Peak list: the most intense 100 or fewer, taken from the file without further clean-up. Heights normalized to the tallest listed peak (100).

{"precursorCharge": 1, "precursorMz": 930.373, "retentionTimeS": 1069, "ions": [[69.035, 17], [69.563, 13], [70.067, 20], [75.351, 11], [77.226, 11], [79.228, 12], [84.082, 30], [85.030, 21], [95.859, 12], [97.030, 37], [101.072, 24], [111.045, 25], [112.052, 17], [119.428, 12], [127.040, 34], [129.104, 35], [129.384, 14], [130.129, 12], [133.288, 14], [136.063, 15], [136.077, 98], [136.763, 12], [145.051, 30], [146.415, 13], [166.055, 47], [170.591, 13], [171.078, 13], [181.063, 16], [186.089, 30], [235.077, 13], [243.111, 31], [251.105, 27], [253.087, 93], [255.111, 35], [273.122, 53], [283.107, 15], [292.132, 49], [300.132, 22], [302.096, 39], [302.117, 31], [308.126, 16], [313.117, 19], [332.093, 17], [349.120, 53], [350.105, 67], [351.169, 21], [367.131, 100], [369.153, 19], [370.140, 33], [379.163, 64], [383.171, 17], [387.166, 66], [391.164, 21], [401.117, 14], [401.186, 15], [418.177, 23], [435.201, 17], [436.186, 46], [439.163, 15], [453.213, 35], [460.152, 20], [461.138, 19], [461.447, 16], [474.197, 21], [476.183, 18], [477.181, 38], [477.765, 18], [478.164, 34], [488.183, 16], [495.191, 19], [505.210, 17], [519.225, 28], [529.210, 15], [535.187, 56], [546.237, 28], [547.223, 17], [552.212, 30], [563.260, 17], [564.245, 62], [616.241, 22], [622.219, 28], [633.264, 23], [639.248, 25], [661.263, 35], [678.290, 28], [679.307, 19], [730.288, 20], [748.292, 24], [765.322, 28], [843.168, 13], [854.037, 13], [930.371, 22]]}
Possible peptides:
* AGYSGQNSM[Oxidation] - 0.90
* GSYQQNSM[Oxidation] - 0.05
PTMs: oxidation on M9; Formula: C36H55N11O16S; Calculated monoisotopic mass: 929.3549 Da; Matched intensity: 51%; Cleavages seen: 6 of 8; Protein: Heterogeneous nuclear ribonucleoprotein F (HNRNPF, P52597); Taxon: Homo sapiens; Observed mass: 929.366 Da; Order not fixed by the main ion series: A1-Y3
Peak assignments under the best match: 367.131 is y3, 136.077 is imm. Y, 253.087 is y2, 387.166 is int SGQN, 379.163 is b4, 564.245 is b6, 535.187 is y5-NH3, 273.122 is int SGQ, 349.120 is y3-H2O, 292.132 is b3, 166.055 is y1, 436.186 is b5, 477.181 is y4-H2O, 255.111 is int SGQ-H2O, 661.263 is b7-NH3, 478.164 is y4-NH3, 552.212 is y5, 765.322 is b8, 546.237 is b6-H2O, 622.219 is y6-NH3, 678.290 is b7, 639.248 is y6, 101.072 is a2, 748.292 is b8-NH3, 418.177 is b5-H2O, 300.132 is int GQN, 930.371 is precursor, 351.169 is a4, 495.191 is y4, 547.223 is b6-NH3, 308.126 is int GYS, 235.077 is y2-H2O

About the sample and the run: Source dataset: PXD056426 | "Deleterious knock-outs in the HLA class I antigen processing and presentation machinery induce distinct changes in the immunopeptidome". Organism of origin: Homo sapiens. The sample: strain: HAP1; material: cultured cells; extract: HLA class I immunopeptides (W6/32 immunoprecipitation). Which protease was used? None; the peptides were measured undigested. How were the spectra acquired? On Q Exactive HF, using HCD.